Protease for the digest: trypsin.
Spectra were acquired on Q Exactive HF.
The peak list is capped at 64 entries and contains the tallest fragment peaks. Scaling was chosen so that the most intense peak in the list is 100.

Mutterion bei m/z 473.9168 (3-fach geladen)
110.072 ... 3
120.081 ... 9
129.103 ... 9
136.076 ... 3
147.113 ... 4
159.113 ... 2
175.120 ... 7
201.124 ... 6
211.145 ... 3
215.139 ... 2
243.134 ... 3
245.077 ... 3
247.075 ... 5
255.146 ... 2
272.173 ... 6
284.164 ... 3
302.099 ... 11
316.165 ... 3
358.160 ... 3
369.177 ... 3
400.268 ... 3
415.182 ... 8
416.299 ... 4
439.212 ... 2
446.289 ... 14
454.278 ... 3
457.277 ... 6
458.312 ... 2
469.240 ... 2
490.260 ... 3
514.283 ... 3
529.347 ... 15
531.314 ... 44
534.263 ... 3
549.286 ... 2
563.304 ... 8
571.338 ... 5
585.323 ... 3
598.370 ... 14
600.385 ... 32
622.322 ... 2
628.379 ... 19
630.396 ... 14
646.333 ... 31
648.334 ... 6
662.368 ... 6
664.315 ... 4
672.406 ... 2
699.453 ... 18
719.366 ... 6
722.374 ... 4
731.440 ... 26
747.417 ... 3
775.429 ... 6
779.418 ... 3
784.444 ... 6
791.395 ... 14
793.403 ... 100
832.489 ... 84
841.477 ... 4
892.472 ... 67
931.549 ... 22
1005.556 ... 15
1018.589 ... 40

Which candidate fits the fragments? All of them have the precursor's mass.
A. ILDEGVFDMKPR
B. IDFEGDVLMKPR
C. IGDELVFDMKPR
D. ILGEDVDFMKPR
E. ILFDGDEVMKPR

Answer: C
b and y ions matched: 7 for A, 4 for B, 9 for C, 6 for D and 4 for E.

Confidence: very strong
Assignments: 175.120 [y1] | 272.173 [y2] | 400.268 [y3] | 531.314 [y4] | 646.333 [y5] | 793.403 [y6] | 892.472 [y7] | 1005.556 [y8] | 415.182 [b4] | 255.146 [y2-17] | 514.283 [y4-17] | 302.099 [int(GDE)] | 358.160 [int(DEL)] | 120.081 [imm F]
Further peaks fit a co-eluting peptide: DMVAAIIGR (2+, m/z 473.26): 247.075 [b2] | 458.312 [y4] | 529.347 [y5] | 600.385 [y6] | 699.453 [y7]